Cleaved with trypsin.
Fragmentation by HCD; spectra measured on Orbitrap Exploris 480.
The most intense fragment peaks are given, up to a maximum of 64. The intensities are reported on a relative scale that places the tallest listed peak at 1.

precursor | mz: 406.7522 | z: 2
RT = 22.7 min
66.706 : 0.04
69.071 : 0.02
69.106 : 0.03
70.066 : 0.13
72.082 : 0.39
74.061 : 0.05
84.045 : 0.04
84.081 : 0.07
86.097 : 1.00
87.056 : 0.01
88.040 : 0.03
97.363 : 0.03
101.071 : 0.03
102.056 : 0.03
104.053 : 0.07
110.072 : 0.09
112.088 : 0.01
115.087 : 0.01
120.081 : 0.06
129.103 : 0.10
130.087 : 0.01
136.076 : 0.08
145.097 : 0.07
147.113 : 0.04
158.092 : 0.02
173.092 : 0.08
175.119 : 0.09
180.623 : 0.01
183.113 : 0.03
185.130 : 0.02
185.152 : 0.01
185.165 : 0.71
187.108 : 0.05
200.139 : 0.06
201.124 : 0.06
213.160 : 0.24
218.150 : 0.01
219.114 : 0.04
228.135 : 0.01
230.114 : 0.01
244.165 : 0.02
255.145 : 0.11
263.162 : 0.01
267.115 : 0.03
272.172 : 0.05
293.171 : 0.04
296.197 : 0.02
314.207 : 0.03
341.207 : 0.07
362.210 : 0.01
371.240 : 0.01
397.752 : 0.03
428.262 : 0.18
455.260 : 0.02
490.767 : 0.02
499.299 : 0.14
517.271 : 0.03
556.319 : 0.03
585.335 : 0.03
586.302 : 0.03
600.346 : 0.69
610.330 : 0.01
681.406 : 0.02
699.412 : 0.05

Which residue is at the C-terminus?
Arginine, R.

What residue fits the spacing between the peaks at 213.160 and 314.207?
The observed gap, 101.047, agrees with the residue mass of threonine (T), 101.048.

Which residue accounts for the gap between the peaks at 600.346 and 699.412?
A residue mass of 99.068, that of valine (V), matches the observed gap of 99.066.

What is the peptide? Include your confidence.
IVTAGVPR (near certain)

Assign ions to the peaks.
70.066 (immonium P), 72.082 (immonium V), 74.061 (immonium T), 86.097 (immonium L/I), 112.088 (immonium R-NH3), 145.097 (int. TA-CO), 158.092 (y1-NH3), 173.092 (int. TA), 175.119 (y1), 183.113 (int. VT-H2O), 185.165 (a2), 201.124 (int. VT), 213.160 (b2), 228.135 (int. AGV), 230.114 (int. TAG), 255.145 (y2-NH3), 272.172 (y2), 296.197 (b3-H2O), 314.207 (b3), 341.207 (y7-H2O^2+), 371.240 (y3), 397.752 (precursor-H2O^2+), 428.262 (y4), 499.299 (y5), 600.346 (y6), 681.406 (y7-H2O), 699.412 (y7)

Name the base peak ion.
mz=86.097; ion=immonium L/I; description=the immonium ion of leucine or isoleucine

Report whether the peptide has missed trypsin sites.
There are none.

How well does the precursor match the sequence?
Taking 406.7531 as the calculated m/z, the error equals -2.1 ppm.